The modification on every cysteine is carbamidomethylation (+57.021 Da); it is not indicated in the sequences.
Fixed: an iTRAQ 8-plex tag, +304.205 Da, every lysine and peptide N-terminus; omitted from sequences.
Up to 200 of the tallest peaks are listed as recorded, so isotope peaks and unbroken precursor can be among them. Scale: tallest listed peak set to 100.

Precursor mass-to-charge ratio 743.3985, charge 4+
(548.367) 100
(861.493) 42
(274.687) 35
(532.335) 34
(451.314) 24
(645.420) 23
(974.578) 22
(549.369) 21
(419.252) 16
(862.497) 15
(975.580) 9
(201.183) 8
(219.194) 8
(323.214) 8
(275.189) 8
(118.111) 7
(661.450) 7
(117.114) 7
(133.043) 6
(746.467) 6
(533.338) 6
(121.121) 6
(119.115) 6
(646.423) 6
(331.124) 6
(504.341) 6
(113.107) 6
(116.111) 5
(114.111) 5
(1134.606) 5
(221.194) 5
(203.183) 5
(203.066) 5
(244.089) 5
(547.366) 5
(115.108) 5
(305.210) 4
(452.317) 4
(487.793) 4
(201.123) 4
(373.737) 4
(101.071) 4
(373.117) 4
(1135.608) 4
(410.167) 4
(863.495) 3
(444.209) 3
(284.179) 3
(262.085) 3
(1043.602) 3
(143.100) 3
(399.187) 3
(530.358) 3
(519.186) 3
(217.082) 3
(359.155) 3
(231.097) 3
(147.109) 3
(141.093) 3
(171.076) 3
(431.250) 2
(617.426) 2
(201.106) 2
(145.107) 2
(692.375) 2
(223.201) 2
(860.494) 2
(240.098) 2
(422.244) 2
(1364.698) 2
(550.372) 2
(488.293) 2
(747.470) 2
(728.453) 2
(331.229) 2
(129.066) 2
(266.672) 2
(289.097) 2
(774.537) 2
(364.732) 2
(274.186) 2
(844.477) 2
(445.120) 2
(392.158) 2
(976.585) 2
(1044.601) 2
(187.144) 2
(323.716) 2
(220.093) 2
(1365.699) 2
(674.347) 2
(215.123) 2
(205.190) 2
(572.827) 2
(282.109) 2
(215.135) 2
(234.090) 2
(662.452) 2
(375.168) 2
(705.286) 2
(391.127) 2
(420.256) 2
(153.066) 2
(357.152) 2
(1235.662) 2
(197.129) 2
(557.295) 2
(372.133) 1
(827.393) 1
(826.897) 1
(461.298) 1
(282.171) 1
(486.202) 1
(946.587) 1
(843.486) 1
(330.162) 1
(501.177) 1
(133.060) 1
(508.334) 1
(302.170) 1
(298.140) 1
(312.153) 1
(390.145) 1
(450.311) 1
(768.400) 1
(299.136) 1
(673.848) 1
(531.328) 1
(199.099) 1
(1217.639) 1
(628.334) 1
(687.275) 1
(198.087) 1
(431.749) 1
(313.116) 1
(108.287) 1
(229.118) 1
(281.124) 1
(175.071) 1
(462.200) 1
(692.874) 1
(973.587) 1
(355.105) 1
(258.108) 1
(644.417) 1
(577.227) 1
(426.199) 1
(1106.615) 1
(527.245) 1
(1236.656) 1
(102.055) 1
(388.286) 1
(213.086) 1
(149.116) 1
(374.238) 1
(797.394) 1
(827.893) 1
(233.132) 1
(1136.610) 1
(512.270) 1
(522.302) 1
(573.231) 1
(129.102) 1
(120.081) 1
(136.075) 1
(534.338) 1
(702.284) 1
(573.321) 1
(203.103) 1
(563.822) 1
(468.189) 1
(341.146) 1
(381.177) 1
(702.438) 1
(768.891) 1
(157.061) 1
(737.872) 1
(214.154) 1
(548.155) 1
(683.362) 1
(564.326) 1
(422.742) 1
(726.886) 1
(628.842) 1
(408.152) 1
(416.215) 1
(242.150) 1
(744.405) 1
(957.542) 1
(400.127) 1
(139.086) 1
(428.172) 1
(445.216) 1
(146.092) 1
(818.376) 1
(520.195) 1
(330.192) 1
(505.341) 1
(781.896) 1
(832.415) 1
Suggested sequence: NLITDICTEQCTLSDQLLPK
Confidence: very strong, 99%
Modifications: only the fixed ones; Theoretical neutral mass: 2969.5663 Da; Precursor mass error: -0.5 ppm; Share of listed intensity explained: 75%; Cleavages seen: 13 of 19; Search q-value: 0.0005; Measured neutral mass: 2969.565 Da; Residues the ladder does not order: Q10-Q16
Explained peaks:
101.071: Q immonium
102.055: E immonium
113.107: tag reporter
114.111: tag reporter
115.108: tag reporter
116.111: tag reporter
117.114: tag reporter
118.111: tag reporter
119.115: tag reporter
121.121: tag reporter
133.043: C(cam) immonium
175.071: int(SD-CO)
187.144: int(IT-CO)
197.129: int(IT-H2O)
201.123: int(LS)
203.066: int(SD)
203.103: int(TE-CO)
213.086: int(TE-H2O)
214.154: int(QL-CO)
215.135: int(IT)
217.082: int(TD)
229.118: int(DI)
231.097: int(TE)
234.090: int(CT-CO)
240.098: int(EQ-H2O)
242.150: int(QL)
244.089: int(DQ)
258.108: int(EQ)
262.085: int(CT)
274.687: y2++
275.189: y2++ 13C
289.097: int(QC)
302.170: int(TLS)
305.210: whole tag
312.153: int(ITD-H2O)
313.116: int(SDQ-H2O)
330.162: int(ITD)
331.124: int(SDQ)
331.229: y3++
341.146: int(TEQ-H2O)
357.152: int(ICT-H2O)
359.155: int(TEQ)
372.133: int(QCT-H2O)
373.117: int(CTE-H2O)
375.168: int(ICT)
390.145: int(QCT)
391.127: int(CTE)
419.252: b1
420.256: b1 13C
444.209: int(LSDQ)
445.216: int(LSDQ) 13C
451.314: y1
452.317: y1 13C
462.200: int(CTLS)
504.341: a2
505.341: a2 13C
519.186: int(CTEQ)
520.195: int(CTEQ) 13C
530.358: y2-H2O
532.335: b2
533.338: b2 13C
534.338: b2 13C2
548.367: y2
549.369: y2 13C
550.372: y2 13C2
617.426: a3
645.420: b3
646.423: b3 13C
661.450: y3
662.452: y3 13C
728.453: b4-H2O
746.467: b4
747.470: b4 13C
774.537: y4
843.486: b5-H2O
861.493: b5
862.497: b5 13C
863.495: b5 13C2
946.587: a6
957.542: b6-NH3
974.578: b6
975.580: b6 13C
976.585: b6 13C2
1106.615: a7
1134.606: b7
1135.608: b7 13C
1136.610: b7 13C2
1217.639: b8-H2O
1235.662: b8
1236.656: b8 13C
1364.698: b9
1365.699: b9 13C

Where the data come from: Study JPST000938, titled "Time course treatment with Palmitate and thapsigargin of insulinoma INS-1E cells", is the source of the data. The biological source of the sample is Rattus rattus. The digesting enzyme was trypsin. Acquisition: HCD on LTQ Orbitrap Velos.